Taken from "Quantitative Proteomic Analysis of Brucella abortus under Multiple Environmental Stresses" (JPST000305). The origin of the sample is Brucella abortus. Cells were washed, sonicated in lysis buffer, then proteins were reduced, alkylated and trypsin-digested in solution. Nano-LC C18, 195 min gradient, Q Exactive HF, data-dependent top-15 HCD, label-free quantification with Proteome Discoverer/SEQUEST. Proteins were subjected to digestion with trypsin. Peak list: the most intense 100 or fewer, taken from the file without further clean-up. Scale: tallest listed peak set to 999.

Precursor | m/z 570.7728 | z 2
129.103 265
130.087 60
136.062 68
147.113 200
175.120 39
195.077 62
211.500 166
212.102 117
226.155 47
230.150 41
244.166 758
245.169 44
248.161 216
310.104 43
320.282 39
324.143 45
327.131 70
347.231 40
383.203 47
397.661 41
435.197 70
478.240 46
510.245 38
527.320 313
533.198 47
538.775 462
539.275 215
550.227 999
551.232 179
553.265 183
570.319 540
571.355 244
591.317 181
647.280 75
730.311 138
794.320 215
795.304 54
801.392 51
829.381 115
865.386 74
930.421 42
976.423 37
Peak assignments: 147.113 -> y1 | 248.161 -> y2 | 347.231 -> y3 | 591.317 -> y5 | 435.197 -> b3 | 550.227 -> b4 | 647.280 -> b5 | 324.143 -> b5²⁺ | 794.320 -> b6 | 397.661 -> b6²⁺ | 129.103 -> y1-H2O | 130.087 -> y1-NH3 | 230.150 -> y2-H2O | 527.320 -> y5-CH4SO | 533.198 -> b4-NH3 | 829.381 -> b7-CH4SO | 976.423 -> b8-H2O | 538.775 -> precursor-CH4SO²⁺ | 539.275 -> precursor-CH4SO²⁺ M+1 | 551.232 -> b4 M+1
Likeliest peptide: RYDDPM(+15.99)VTK
P(correct): 0.99
Elemental formula: C48H77N13O17S; Intensity explained: 57%; Neutral mass: 1139.531 Da